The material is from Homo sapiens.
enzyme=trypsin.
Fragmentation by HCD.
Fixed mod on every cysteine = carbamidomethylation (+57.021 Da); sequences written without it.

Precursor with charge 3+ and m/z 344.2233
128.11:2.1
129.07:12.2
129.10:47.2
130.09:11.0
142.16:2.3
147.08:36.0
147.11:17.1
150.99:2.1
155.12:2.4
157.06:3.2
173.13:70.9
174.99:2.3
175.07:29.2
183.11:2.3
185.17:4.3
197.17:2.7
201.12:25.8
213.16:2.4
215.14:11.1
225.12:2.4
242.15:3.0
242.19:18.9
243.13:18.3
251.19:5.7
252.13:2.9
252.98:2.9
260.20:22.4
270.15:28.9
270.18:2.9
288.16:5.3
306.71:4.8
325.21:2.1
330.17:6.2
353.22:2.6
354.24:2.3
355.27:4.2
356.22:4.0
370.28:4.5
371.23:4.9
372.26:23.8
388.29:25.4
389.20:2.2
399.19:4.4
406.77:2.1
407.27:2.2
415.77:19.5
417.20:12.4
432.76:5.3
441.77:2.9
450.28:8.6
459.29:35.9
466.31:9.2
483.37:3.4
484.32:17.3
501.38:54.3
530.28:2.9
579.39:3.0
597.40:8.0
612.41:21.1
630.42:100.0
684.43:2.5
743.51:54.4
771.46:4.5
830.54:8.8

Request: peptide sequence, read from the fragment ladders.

With m/z 344.2233 and charge 3+, the precursor has a neutral mass of 1029.648 Da.

y ladder from the C-terminus, baseline water + proton = 19.018:
y1 147.11: +128.09 = K
y2 260.20: +113.09 = L/I
y3 388.29: +128.09 = K
y4 501.38: +113.09 = L/I
y5 630.42: +129.04 = E
y6 743.51: +113.09 = L/I
y7 830.54: +87.03 = S
Intact peptide (MH+) less the final y ion: 200.12 = a gap that may be L/I + S, or T + V (this step gives no order)

b-ion series, N-terminus onward, starting at 1.007 (a proton):
b2 201.12: +200.11 = a gap that may be L/I + S, or T + V (this step gives no order)
b3 288.16: +87.04 = S
b5 530.28: +242.12 = a gap that may be E + L/I, or K + N, or N + Q (this step gives no order)
b7 771.46: +241.18 = a gap that may be K + L/I (this step gives no order)
From the final b ion to the whole peptide (MH+ minus water): 241.18 = a gap that may be K + L/I (this step gives no order)

What the steps support is [200.11]SLELKLK; they leave the rest open. Any L could be I.

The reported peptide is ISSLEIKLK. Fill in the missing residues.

- IS: calculated 200.116, observed 200.11
Whole peptide: calculated 1029.643 Da, measured 1029.648.

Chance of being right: 99%
Annotated peaks: 129.10 -> y1-H2O; 130.09 -> y1-NH3; 147.08 -> int. SS-CO; 147.11 -> y1; 157.06 -> int. SS-H2O; 173.13 -> a2; 175.07 -> int. SS; 183.11 -> b2-H2O; 201.12 -> b2; 215.14 -> int. LE-CO; 225.12 -> int. LE-H2O; 242.19 -> y2-H2O; 243.13 -> int. LE; 251.19 -> y4 2+; 260.20 -> y2; 270.15 -> b3-H2O; 288.16 -> b3; 306.71 -> y5-H2O 2+; 330.17 -> int. SLE; 353.22 -> int. EIK-H2O; 355.27 -> int. IKL; 356.22 -> int. LEI; 370.28 -> y3-H2O; 371.23 -> int. EIK; 372.26 -> y6 2+; 388.29 -> y3; 406.77 -> y7-H2O 2+; 407.27 -> y7-H2O 2+ iso1; 415.77 -> y7 2+; 417.20 -> int. SSLE; 450.28 -> y8-H2O 2+; 459.29 -> y8 2+; 483.37 -> y4-H2O; 484.32 -> int. LEIK; 501.38 -> y4; 530.28 -> b5; 612.41 -> y5-H2O; 630.42 -> y5; 743.51 -> y6; 771.46 -> b7; 830.54 -> y7